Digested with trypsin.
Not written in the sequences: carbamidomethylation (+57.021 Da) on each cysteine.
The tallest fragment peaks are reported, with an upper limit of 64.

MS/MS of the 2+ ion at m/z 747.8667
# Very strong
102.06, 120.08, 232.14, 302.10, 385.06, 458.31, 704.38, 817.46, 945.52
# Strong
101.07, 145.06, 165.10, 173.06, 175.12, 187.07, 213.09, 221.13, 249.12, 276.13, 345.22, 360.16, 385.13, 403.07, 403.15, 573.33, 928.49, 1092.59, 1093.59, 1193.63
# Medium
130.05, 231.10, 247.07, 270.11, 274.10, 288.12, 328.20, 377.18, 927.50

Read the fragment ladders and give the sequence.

The precursor appears at m/z 747.8667 with charge 2+; its neutral mass is 1493.719 Da.

In the y series, reading runs from the C-terminus and begins at water plus a proton (19.018):
y1 175.12: +156.10 = R
y2 232.14: +57.02 = G
y3 345.22: +113.08 = L/I
y4 458.31: +113.09 = L/I
y5 573.33: +115.02 = a mass that would fit D
y6 704.38: +131.05 = M
y7 817.46: +113.08 = L/I
y8 945.52: +128.06 = Q
y9 1092.59: +147.07 = F
y10 1193.63: +101.04 = T
Spacing between the final y ion and MH+: 301.10 = a gap consistent with D + W

b series, read from the N-terminus, starting from a proton (1.007):
b2 173.06: +172.05 = a gap consistent with D + G
b3 302.10: +129.04 = E
b4 403.15: +101.05 = T

Result: [172.05]ETFQLM[115.02]LLGR, incomplete where a mass is shown. Mass does not tell L from I, so L stands for either.

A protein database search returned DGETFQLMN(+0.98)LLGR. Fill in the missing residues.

DG accounts for the 172.05 gap (calc. 172.048).
N(+0.98) accounts for the 115.02 gap (calc. 115.027).
Peptide mass: 1493.718 Da (calculated).

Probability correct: 99%
Peak labels: 101.07 imm(Q); 102.06 imm(E); 120.08 imm(F); 145.06 a2+; 173.06 b2+; 175.12 y1+; 187.07 int GE; 213.09 int ET-H2O; 221.13 int TF-CO; 231.10 int ET; 232.14 y2+; 247.07 int MN(+0.98); 249.12 int TF; 270.11 int GET-H2O; 274.10 a3+; 276.13 int FQ; 288.12 int GET; 302.10 b3+; 328.20 y3-NH3+; 345.22 y3+; 360.16 int LMN(+0.98); 377.18 int TFQ; 385.13 b4-H2O+; 403.15 b4+; 458.31 y4+; 573.33 y5+; 704.38 y6+; 817.46 y7+; 928.49 y8-NH3+; 945.52 y8+; 1092.59 y9+; 1093.59 y9+ iso1; 1193.63 y10+